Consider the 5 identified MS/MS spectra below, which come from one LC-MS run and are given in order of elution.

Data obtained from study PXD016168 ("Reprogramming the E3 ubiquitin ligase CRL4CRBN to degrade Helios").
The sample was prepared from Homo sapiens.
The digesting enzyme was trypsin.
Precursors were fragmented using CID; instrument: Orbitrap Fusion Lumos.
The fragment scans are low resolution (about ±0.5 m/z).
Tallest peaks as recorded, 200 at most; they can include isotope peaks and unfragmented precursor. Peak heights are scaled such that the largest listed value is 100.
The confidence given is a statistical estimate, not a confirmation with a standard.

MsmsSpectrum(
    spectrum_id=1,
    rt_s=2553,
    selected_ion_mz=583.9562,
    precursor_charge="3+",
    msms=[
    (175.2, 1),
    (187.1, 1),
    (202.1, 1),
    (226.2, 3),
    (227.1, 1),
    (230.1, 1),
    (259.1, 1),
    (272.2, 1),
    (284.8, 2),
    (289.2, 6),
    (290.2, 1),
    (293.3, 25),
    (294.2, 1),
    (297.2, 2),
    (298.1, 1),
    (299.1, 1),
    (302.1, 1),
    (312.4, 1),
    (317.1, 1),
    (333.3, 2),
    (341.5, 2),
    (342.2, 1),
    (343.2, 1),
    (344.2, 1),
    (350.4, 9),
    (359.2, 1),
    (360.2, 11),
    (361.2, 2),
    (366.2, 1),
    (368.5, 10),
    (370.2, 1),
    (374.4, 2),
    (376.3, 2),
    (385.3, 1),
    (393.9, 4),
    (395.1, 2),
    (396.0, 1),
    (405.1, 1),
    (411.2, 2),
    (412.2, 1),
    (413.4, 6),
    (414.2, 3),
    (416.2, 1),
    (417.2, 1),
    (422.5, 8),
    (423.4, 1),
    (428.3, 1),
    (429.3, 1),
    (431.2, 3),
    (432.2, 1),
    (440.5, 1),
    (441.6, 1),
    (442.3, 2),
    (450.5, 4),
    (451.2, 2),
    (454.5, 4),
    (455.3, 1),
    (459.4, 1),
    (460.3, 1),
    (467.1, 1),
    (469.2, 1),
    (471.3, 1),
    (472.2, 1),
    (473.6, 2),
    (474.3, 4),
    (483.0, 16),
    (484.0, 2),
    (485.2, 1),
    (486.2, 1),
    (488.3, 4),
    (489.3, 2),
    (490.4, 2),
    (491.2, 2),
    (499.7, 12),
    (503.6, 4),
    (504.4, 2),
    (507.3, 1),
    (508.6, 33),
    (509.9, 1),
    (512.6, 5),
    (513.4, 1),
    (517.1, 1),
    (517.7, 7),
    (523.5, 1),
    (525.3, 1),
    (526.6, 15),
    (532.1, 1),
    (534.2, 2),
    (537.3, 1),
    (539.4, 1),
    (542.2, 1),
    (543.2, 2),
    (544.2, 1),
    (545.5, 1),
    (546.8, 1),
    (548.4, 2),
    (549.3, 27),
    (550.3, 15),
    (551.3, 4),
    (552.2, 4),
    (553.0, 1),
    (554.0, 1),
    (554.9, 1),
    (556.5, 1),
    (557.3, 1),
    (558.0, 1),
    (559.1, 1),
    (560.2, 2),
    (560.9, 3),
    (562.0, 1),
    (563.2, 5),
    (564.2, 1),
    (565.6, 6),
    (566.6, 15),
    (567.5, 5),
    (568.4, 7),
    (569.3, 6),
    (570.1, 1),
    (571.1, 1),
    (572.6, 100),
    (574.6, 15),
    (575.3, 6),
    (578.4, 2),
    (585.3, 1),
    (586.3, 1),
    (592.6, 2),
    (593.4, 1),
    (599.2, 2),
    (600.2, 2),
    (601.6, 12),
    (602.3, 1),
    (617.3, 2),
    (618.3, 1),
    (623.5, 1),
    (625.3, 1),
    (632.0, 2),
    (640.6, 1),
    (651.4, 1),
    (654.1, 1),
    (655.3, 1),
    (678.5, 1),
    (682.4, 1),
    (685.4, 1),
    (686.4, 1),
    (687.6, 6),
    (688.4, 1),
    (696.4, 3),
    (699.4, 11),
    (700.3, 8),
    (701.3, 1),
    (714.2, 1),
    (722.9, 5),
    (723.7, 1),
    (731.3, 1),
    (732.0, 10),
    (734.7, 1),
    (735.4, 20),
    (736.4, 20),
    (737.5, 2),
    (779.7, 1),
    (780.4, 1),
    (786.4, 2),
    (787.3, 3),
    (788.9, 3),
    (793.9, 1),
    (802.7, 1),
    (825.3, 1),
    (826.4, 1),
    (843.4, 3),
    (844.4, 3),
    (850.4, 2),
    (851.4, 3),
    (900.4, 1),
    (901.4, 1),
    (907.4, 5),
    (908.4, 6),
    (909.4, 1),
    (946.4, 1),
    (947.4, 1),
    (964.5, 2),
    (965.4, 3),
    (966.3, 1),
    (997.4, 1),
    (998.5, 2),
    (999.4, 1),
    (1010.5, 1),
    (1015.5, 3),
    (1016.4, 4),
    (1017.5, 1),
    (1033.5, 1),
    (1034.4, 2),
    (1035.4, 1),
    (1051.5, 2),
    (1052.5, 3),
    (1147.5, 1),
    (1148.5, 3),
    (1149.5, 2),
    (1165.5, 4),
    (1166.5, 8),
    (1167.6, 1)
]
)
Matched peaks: 289.2 [y2] | 360.2 [y3] | 488.3 [y4] | 293.3 [y5++] | 699.4 [y6] | 350.4 [y6++] | 786.4 [y7] | 393.9 [y7++] | 843.4 [y8] | 1015.5 [y10] | 508.6 [y10++] | 601.6 [y11++] | 549.3 [b3] | 735.4 [b4] | 368.5 [b4++] | 850.4 [b5] | 907.4 [b6] | 964.5 [b7] | 483.0 [b7++] | 526.6 [b8++] | 1165.5 [b9] | 574.6 [b9-H2O++] | 499.7 [y10-NH3++ or y10-H2O++] | 361.2 [y3 13C]
Top hit: [+229.1629]-GYVWN[+0.9840]GGSNPQANR [90%]
Theoretical neutral mass: 1748.8433 Da; Observed mass: 1748.847 Da

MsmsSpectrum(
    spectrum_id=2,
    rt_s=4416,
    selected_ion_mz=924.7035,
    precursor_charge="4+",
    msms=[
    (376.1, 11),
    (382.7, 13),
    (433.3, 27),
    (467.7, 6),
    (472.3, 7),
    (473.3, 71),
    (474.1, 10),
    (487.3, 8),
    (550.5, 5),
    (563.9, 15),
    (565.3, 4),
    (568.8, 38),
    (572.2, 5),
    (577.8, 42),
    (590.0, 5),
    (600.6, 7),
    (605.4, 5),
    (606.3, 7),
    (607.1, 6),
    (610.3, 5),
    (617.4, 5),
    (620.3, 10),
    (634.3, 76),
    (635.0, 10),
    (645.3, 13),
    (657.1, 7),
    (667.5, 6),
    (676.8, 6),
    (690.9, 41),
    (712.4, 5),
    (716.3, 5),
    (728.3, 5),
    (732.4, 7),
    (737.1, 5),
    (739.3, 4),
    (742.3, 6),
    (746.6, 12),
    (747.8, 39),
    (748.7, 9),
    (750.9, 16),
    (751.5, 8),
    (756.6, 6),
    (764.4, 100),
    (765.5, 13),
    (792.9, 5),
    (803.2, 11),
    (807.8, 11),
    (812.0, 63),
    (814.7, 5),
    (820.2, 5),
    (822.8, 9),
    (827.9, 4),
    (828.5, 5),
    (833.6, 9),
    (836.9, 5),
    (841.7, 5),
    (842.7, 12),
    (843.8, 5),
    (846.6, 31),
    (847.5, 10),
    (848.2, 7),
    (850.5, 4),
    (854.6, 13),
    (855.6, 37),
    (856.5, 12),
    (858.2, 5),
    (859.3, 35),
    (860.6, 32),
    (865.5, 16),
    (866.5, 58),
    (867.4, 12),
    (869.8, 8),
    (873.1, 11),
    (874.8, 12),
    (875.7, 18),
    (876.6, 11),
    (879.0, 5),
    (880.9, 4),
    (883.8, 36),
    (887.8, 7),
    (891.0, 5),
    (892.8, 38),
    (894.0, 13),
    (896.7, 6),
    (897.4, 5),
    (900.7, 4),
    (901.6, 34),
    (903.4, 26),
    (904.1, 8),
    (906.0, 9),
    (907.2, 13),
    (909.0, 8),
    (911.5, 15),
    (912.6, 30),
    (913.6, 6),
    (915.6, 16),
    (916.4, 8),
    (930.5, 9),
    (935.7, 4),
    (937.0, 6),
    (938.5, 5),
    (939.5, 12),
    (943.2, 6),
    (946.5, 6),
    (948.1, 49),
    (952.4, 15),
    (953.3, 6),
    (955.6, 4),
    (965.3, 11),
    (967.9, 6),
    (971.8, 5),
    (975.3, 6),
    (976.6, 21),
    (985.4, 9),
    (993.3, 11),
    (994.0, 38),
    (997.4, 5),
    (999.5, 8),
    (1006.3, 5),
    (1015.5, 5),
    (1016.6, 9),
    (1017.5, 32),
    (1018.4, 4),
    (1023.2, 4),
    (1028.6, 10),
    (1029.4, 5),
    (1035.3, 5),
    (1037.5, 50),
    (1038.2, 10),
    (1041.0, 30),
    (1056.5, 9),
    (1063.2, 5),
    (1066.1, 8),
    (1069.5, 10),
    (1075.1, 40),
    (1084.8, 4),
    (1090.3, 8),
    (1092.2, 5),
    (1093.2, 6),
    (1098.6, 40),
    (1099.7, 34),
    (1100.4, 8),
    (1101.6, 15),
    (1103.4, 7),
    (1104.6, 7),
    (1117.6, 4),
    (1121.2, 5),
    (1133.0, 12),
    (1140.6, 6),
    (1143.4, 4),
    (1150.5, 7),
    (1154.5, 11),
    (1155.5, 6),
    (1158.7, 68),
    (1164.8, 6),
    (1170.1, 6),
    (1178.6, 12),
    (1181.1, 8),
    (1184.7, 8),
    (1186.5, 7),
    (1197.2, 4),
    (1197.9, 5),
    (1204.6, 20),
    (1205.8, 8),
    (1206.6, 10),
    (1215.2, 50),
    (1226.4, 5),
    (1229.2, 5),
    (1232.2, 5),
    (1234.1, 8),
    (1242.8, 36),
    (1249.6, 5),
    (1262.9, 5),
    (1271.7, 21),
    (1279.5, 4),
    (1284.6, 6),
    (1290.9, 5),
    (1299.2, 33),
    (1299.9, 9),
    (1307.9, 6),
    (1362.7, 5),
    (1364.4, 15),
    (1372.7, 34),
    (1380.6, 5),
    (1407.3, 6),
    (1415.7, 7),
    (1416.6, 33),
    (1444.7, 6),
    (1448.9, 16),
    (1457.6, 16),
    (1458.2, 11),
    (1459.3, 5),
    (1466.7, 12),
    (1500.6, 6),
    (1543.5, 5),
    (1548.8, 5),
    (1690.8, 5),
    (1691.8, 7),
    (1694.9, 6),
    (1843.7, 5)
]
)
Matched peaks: 376.1 [y1] | 473.3 [y2] | 610.3 [y3] | 667.5 [y4] | 764.4 [y5] | 382.7 [y5++] | 865.5 [y6] | 433.3 [y6++] | 952.4 [y7] | 750.9 [y11++] | 873.1 [y13++] | 901.6 [y14++] | 965.3 [y16++] | 994.0 [y17++] | 1037.5 [y18++] | 1101.6 [y19++] | 1158.7 [y20++] | 1215.2 [y21++] | 1271.7 [y22++] | 859.3 [b7] | 930.5 [b8] | 1017.5 [b9] | 1154.5 [b10] | 577.8 [b10++] | 634.3 [b11++] | 1380.6 [b12] | 690.9 [b12++] | 747.8 [b13++] | 812.0 [b14++] | 855.6 [b15++] | 883.8 [b16++] | 912.6 [b17++] | 948.1 [b18++] | 976.6 [b19++] | 1041.0 [b20++] | 1098.6 [b21++] | 1178.6 [b22++] | 1242.8 [b23++] | 1299.2 [b24++] | 1372.7 [b25++] | 1075.1 [b30+++] | 999.5 [b9-H2O] | 1362.7 [b12-H2O] | 1691.8 [b15-H2O] | 903.4 [b17-H2O++] | 1466.7 [b27++ or a13] | 474.1 [y2 13C] | 765.5 [y5 13C] | 953.3 [y7 13C] | 1018.4 [b9 13C] | 1155.5 [b10 13C]
Top hit: [+229.1629]-AGGNQSDASHLLNQSGGAGEDC[+57.0215]QIFSTPGHPK[+229.1629] [99%]
Theoretical neutral mass: 3694.7800 Da; Observed mass: 3694.785 Da; Cleavage: one end was not made by the enzyme

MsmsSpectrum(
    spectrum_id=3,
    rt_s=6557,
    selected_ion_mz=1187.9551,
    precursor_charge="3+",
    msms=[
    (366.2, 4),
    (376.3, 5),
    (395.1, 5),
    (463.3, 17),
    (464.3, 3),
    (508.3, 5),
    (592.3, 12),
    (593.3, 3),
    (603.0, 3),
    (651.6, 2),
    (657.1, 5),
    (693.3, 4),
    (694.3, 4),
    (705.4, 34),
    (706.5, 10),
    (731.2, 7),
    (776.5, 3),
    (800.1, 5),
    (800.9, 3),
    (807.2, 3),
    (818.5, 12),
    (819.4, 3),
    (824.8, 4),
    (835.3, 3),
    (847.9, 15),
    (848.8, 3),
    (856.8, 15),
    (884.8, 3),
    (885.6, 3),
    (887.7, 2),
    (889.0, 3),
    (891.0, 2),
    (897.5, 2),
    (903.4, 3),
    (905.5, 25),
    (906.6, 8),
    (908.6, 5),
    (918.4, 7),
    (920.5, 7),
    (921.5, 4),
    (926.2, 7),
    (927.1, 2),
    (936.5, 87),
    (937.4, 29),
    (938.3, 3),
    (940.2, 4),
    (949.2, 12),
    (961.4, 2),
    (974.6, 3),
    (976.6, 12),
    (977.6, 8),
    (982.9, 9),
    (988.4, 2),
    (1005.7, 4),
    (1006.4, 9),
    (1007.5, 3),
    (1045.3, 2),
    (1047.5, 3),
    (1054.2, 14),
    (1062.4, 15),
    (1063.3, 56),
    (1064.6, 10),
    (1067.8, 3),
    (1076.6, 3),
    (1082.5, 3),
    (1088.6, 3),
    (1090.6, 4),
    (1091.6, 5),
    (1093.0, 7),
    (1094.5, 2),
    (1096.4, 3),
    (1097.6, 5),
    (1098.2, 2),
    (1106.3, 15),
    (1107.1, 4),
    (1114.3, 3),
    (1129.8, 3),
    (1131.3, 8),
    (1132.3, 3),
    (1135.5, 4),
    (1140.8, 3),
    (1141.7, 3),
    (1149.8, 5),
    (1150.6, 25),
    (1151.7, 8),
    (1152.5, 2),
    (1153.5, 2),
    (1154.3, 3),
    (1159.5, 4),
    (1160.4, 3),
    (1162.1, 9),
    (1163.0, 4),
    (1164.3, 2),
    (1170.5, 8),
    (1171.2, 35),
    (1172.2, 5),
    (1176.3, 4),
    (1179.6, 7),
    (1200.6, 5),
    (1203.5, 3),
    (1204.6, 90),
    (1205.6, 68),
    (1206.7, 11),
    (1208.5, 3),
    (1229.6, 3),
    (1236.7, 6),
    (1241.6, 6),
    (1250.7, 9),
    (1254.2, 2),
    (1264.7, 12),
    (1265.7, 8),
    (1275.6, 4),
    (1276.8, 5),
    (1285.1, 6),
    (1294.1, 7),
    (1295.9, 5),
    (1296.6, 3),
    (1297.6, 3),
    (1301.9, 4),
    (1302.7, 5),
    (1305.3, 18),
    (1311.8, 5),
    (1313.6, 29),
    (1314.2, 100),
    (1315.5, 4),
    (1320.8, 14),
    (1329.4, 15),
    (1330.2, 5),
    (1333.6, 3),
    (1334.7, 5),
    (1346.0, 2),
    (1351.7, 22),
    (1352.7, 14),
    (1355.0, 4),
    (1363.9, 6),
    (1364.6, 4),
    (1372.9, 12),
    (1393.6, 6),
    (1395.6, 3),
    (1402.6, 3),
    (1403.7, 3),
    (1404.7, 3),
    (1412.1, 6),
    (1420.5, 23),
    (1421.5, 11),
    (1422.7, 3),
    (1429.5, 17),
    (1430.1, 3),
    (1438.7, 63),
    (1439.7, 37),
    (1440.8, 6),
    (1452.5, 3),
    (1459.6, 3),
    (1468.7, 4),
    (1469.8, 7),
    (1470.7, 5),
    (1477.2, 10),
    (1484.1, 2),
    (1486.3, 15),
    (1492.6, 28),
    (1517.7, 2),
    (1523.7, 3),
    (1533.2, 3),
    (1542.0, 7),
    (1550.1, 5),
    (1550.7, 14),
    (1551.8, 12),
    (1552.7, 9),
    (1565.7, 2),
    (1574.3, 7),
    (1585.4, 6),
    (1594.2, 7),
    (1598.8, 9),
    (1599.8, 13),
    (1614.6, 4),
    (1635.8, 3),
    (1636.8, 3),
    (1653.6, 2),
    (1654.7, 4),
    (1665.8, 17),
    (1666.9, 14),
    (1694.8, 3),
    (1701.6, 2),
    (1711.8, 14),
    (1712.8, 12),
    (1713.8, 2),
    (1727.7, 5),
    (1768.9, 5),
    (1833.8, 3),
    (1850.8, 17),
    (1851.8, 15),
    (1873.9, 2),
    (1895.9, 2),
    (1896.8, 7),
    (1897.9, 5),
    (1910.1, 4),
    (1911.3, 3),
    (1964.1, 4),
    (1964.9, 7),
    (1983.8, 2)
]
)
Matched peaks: 376.3 [y1] | 463.3 [y2] | 592.3 [y3] | 705.4 [y4] | 818.5 [y5] | 905.5 [y6] | 976.6 [y7] | 1150.6 [y9] | 1264.7 [y10] | 1351.7 [y11] | 1438.7 [y12] | 1665.8 [y14] | 897.5 [y15++] | 1850.8 [y16] | 1964.1 [y17] | 982.9 [y17++] | 1082.5 [y19++] | 1131.3 [y20++] | 1179.6 [y21++] | 1313.6 [y24++] | 1492.6 [y25++] | 936.5 [b6] | 1090.6 [b8] | 1204.6 [b9] | 1469.8 [b12] | 1598.8 [b13] | 1711.8 [b14] | 856.8 [b14++] | 1768.9 [b15] | 949.2 [b16++] | 1006.4 [b17++] | 1062.4 [b18++] | 1106.3 [b19++] | 1329.4 [b24++] | 1372.9 [b25++] | 1429.5 [b26++] | 1550.7 [b28++] | 1333.6 [y11-H2O] | 918.4 [b6-H2O] | 1477.2 [b27-NH3++ or b27-H2O++] | 464.3 [y2 13C] | 593.3 [y3 13C] | 706.5 [y4 13C] | 819.4 [y5 13C] | 906.6 [y6 13C] | 937.4 [b6 13C] | 977.6 [y7 13C] | 1151.7 [y9 13C] | 1205.6 [b9 13C] | 1265.7 [y10 13C] | 1352.7 [y11 13C] | 1439.7 [y12 13C] | 1470.7 [b12 13C] | 1666.9 [y14 13C] | 1712.8 [b14 13C] | 1851.8 [y16 13C]
Top hit: TGQEYK[+229.1629]PGNPPAEIGQNISSNSSASILESK[+229.1629] [99%]
Theoretical neutral mass: 3560.8364 Da; Observed mass: 3560.843 Da

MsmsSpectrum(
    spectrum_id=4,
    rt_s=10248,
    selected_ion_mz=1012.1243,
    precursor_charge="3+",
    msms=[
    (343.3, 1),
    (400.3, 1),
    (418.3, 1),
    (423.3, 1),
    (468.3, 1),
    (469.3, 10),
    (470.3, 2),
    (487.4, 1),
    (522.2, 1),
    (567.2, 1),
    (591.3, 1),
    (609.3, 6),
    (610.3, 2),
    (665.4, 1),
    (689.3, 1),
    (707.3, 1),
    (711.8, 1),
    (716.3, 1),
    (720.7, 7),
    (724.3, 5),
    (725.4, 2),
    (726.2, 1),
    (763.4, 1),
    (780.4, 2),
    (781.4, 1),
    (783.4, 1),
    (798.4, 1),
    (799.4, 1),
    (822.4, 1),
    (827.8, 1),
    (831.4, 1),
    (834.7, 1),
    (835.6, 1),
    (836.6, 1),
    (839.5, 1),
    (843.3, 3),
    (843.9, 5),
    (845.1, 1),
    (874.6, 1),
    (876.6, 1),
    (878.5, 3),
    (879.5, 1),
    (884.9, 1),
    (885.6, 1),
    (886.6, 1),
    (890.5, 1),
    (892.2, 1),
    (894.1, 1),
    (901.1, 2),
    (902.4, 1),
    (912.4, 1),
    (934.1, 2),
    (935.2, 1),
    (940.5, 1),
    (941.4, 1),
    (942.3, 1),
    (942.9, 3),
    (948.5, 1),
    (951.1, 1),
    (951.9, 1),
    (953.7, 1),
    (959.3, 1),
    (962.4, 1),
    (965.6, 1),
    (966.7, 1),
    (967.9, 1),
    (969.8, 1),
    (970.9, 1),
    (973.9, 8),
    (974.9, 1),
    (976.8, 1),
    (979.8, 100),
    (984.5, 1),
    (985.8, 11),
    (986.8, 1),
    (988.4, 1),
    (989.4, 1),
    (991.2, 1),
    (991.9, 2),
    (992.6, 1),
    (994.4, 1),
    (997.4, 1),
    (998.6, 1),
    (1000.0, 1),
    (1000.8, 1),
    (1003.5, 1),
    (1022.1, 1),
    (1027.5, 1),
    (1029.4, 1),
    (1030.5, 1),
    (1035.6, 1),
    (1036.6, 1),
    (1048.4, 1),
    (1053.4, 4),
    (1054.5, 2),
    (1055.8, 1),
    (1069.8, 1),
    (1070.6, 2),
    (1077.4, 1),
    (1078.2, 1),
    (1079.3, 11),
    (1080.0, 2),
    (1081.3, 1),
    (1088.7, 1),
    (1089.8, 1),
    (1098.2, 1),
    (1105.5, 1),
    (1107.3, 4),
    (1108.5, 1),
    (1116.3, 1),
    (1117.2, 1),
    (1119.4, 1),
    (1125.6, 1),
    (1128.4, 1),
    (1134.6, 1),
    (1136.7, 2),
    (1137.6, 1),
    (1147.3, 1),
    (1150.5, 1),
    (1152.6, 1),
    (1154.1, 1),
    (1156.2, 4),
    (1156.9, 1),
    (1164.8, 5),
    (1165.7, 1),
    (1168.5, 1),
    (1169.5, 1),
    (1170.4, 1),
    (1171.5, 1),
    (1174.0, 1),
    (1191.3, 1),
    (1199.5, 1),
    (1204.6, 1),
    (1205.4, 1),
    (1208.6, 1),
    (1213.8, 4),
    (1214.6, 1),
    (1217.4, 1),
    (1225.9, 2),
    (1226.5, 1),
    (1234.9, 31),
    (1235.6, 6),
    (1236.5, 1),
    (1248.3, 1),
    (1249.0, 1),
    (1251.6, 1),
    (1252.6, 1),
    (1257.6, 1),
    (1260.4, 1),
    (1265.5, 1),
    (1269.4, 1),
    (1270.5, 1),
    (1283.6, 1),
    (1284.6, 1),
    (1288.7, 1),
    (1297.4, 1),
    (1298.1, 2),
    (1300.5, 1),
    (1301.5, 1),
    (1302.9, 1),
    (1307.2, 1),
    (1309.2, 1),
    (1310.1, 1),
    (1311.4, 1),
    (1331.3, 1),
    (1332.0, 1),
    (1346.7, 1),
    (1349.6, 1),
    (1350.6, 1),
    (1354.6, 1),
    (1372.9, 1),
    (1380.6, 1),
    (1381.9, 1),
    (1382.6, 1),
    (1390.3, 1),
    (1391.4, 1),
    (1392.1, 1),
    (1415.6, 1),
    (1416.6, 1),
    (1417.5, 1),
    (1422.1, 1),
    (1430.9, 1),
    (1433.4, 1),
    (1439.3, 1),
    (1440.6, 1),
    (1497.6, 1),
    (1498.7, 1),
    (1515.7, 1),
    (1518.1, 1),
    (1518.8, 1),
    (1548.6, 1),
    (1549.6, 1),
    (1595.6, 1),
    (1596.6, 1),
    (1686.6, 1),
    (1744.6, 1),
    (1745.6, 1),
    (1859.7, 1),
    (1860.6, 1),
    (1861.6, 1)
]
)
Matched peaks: 609.3 [y5] | 724.3 [y6] | 1053.4 [y9] | 720.7 [y12++] | 843.3 [y14++] | 1079.3 [y18++] | 1234.9 [y21++] | 878.5 [b6] | 991.9 [b15++] | 1156.2 [b18++] | 1213.8 [b19++] | 469.3 [b3-H3PO4] | 780.4 [b6-H3PO4] | 942.9 [b15-H3PO4++] | 1107.3 [b18-H3PO4++] | 1164.8 [b19-H3PO4++] | 979.8 [p-H3PO4+++] | 470.3 [b3-H3PO4 13C] | 610.3 [y5 13C] | 725.4 [y6 13C] | 781.4 [b6-H3PO4 13C] | 879.5 [b6 13C] | 1054.5 [y9 13C]
Top hit: [+229.1629]-LGS[+79.9663]PVDNLEDMDRDDLTDDSVFTR [95%]
Theoretical neutral mass: 3033.3477 Da; Observed mass: 3033.351 Da

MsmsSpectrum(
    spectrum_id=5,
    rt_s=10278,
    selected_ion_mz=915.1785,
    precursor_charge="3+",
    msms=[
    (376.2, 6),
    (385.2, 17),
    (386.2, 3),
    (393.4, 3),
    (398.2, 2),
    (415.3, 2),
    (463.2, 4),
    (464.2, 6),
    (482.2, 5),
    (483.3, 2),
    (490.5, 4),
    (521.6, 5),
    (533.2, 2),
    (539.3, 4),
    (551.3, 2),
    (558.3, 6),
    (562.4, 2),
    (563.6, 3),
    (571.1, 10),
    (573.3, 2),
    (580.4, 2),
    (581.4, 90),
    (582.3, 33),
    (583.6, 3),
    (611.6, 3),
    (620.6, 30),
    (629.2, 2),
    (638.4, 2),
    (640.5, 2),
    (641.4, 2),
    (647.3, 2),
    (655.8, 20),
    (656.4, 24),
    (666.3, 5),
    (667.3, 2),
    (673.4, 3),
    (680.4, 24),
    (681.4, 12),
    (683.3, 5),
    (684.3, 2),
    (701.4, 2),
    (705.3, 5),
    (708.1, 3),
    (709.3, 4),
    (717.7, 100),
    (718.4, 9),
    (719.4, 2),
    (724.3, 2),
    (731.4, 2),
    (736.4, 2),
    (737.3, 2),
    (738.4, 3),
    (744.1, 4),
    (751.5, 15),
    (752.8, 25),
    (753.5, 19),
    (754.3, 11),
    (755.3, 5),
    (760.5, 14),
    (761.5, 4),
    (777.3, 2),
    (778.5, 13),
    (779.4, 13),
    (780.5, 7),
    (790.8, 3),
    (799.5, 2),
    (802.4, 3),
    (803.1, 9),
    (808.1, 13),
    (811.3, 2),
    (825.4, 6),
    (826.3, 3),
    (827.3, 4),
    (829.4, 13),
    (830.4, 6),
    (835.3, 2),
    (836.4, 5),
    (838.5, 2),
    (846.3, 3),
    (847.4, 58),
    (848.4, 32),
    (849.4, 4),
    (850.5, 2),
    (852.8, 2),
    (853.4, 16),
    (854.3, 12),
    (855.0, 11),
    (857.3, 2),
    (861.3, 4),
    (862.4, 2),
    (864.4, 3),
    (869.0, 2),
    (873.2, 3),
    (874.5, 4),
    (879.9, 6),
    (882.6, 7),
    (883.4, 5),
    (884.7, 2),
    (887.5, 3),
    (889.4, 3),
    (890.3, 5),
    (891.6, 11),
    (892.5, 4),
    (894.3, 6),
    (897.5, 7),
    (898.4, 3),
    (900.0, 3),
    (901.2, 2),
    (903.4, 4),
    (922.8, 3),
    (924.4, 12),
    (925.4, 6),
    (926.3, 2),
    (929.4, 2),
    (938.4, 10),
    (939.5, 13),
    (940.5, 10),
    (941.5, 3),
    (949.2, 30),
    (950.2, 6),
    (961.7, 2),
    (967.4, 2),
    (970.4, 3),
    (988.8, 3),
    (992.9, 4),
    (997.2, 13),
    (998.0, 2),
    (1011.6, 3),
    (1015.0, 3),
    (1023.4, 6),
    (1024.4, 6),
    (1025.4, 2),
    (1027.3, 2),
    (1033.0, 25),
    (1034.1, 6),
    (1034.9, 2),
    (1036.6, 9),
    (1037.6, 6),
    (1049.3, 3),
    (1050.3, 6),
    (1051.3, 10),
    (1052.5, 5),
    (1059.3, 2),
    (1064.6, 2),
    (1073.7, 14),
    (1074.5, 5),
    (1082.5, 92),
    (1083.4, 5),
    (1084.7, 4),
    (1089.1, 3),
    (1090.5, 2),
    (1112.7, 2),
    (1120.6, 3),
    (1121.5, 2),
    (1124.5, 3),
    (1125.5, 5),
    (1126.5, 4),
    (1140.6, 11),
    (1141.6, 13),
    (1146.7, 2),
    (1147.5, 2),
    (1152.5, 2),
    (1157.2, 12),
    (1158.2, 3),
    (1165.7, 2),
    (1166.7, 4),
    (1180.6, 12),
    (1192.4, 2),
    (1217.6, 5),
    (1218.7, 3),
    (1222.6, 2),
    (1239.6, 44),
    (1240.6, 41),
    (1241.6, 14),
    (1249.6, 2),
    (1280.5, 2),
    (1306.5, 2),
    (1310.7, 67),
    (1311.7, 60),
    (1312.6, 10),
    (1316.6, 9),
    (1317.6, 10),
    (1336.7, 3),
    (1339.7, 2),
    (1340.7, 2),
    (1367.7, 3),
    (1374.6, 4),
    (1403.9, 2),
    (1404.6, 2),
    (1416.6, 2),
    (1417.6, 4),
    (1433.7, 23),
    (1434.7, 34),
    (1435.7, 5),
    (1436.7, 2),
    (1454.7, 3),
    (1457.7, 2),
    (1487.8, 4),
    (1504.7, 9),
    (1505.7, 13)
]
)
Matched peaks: 385.2 [y3] | 581.4 [y5] | 680.4 [y6] | 751.5 [y7] | 1036.6 [y10] | 1165.7 [y11] | 1336.7 [y13] | 1433.7 [y14] | 717.7 [y14++] | 1504.7 [y15] | 752.8 [y15++] | 949.2 [y19++] | 558.3 [b3] | 760.5 [b5] | 847.4 [b6] | 1140.6 [b9] | 1239.6 [b10] | 1310.7 [b11] | 997.2 [b18++] | 1033.0 [b19++] | 1082.5 [b20++] | 1180.6 [b22++] | 891.6 [y18-H2O++] | 829.4 [b6-H2O] | 386.2 [y3 13C] | 582.3 [y5 13C] | 681.4 [y6 13C] | 761.5 [b5 13C] | 848.4 [b6 13C] | 1037.6 [y10 13C] | 1240.6 [b10 13C] | 1311.7 [b11 13C]
Top hit: [+229.1629]-SLQTTSPPVVAPGNEN[+0.9840]GLAVPVPLR [95%]
Theoretical neutral mass: 2742.5119 Da; Observed mass: 2742.514 Da